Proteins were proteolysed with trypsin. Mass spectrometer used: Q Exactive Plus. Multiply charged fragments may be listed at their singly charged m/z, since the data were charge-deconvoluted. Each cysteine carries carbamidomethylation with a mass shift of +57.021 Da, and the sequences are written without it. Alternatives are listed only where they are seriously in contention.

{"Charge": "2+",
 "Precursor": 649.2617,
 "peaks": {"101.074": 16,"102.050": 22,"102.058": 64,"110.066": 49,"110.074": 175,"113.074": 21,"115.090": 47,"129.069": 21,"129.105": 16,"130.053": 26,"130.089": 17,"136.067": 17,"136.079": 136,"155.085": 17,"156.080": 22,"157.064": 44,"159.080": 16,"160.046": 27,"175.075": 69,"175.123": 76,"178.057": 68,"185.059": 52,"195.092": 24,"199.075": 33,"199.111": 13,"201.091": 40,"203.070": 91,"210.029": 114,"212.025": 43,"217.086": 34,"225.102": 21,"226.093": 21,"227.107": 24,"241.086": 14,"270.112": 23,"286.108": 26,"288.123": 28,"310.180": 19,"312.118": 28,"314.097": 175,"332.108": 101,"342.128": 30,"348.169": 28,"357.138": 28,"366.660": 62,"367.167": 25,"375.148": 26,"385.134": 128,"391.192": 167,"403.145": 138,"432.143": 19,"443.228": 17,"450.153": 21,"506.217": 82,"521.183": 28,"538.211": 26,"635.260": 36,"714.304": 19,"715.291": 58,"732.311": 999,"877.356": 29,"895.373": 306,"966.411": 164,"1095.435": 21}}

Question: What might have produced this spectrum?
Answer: {"DSEAYPEDSER": "99%"}

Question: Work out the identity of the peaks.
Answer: 732.311 [y6+]; 895.373 [y7+]; 314.097 [b3-H2O+]; 391.192 [y3+]; 966.411 [y8+]; 403.145 [b4+]; 385.134 [b4-H2O+]; 332.108 [b3+]; 506.217 [y4+]; 366.660 [y6++]; 715.291 [y6-NH3+]; 635.260 [y5+]; 342.128 [int. PED]; 877.356 [y7-H2O+]; 375.148 [a4+]; 714.304 [y6-H2O+]

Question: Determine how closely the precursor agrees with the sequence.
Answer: A theoretical m/z of 649.2626 puts the error at -1.4 ppm.

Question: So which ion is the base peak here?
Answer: m/z 732.311 represents y6+, namely the last 6 residues (PEDSER), charge 1+.